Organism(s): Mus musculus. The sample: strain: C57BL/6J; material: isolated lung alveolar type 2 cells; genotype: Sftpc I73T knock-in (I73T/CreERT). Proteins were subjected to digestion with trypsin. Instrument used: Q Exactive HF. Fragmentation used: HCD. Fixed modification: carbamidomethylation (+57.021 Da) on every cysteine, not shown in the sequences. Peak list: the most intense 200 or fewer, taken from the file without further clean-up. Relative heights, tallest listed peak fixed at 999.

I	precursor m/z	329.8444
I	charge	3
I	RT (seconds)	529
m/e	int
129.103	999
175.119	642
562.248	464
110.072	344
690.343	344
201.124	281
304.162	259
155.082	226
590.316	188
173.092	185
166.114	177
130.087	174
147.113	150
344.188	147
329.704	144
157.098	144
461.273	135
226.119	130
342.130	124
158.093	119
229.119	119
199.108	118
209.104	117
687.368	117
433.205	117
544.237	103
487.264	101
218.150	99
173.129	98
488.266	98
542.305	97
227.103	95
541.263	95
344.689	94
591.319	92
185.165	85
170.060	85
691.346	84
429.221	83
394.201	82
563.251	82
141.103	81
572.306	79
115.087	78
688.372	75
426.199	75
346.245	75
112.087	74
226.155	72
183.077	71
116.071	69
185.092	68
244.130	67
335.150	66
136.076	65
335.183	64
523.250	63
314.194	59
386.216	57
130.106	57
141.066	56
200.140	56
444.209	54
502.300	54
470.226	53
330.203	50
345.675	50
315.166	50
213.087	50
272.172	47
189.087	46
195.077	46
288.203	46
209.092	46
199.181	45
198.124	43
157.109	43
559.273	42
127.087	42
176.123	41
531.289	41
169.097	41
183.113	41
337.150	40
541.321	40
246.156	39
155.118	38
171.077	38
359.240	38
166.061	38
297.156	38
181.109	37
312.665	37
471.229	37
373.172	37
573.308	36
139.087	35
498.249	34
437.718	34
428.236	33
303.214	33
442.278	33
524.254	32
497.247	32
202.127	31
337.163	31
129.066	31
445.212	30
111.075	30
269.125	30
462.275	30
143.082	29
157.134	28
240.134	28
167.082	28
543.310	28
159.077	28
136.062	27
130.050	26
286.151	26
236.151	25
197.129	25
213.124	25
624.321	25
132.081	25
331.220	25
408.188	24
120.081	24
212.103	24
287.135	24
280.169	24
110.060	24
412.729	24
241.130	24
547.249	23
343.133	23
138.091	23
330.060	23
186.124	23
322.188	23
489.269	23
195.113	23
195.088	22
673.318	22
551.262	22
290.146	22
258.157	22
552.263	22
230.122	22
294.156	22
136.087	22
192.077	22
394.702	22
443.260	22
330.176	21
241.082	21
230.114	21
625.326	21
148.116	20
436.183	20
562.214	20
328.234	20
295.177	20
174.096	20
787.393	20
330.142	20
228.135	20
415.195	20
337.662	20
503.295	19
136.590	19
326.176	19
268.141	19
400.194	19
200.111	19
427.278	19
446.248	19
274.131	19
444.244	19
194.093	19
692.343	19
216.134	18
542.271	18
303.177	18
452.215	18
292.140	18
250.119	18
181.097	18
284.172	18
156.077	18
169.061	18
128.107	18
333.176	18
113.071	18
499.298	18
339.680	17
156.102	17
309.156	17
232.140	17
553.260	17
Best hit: ISPKEEER
Reliability: confident, 99%
Calculated monoisotopic mass: 986.5033 Da
Explained intensity: 25%
Cleavages seen: 7 of 7
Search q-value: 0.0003
Neutral mass: 986.511 Da
Residues the ladder does not order: none
Interpreted peaks: y1 (175.12); y2 (304.16); y3 (433.21); y4 (562.25); y5 (690.34); y5++ (345.68); y6 (787.39); y6++ (394.20); y7++ (437.72); b2 (201.12); y1-H2O (157.11); y1-NH3 (158.09); y2-H2O (286.15); y2-NH3 (287.14); y3-H2O (415.20); y4-H2O (544.24); y5-NH3 (673.32); y5-NH3++ (337.16); b2-H2O (183.11); b3-H2O (280.17); a2 (173.13); imm R-NH3 (112.09); y1 iso1 (176.12); b2 iso1 (202.13); y5-NH3++ iso1 (337.66); y6++ iso1 (394.70); y4 iso1 (563.25); y5 iso1 (691.35); y5 iso2 (692.34)